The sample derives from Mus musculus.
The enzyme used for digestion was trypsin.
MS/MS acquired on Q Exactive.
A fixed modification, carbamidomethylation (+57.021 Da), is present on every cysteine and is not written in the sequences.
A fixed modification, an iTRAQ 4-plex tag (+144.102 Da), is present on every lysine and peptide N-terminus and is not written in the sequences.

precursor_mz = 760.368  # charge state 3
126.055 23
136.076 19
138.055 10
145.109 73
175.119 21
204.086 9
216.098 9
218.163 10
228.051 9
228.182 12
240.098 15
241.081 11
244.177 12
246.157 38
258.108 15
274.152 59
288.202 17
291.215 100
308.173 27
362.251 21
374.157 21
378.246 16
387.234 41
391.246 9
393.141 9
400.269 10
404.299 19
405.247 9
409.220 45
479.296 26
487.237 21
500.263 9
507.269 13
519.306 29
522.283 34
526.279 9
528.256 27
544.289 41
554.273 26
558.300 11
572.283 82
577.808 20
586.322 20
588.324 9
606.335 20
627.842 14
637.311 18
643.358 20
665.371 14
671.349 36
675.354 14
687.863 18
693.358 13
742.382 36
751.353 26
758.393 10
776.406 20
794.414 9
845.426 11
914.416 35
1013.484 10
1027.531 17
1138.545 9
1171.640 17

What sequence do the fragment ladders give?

With a charge of 3+, the precursor at m/z 760.368 amounts to 2278.082 Da as a neutral molecule.

y series, reading in from the C-terminus, initial value water plus a proton (19.018):
y1 291.215: +272.197 = K(+144.10)
y2 362.251: +71.036 = A
y3 522.283: +160.032 = C(+57.02)
y4 637.311: +115.028 = D
y5 751.353: +114.042 = N
y6 914.416: +163.063 = Y
y7 1013.484: +99.068 = V
From the final y ion to the full peptide (MH+): 1265.61 = a gap (residues unknown)

b series, read from the N-terminus, beginning at a proton (1.007):
b1 244.177: +243.170 = V with the terminal +144.10
b2 391.246: +147.069 = F
b3 519.306: +128.060 = Q
b4 606.335: +87.029 = S
b5 693.358: +87.023 = S
b6 794.414: +101.056 = T
b ion 1138.545: +344.131 = a gap (residues unknown)

Between the cleavages of b 1138.545 and y 1013.484, by the precursor mass: 128.07 = Q

Sequence with mass gaps: VFQSST{344.131}QVYNDCAK.

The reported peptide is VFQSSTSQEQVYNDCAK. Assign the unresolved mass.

Gap 344.131 -> SQE (344.133)
Total: 2278.078 Da calculated, 2278.082 Da from the precursor.

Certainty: near certain, 99%
Identified fragments: y1 = 291.215 | cleaved tag = 145.109 | y6 = 914.416 | y3 = 522.283 | b3 = 519.306 | y5 = 751.353 | y2 = 362.251 | b4 = 606.335 | b6-H2O = 776.406 | imm. Y = 136.076 | y4 = 637.311 | b5-H2O = 675.354 | a5 = 665.371 | b5 = 693.358 | b1 = 244.177 | y7 = 1013.484 | b6 = 794.414 | b2 = 391.246 | b4-H2O = 588.324 | b9 = 1138.545 | internal YND = 393.141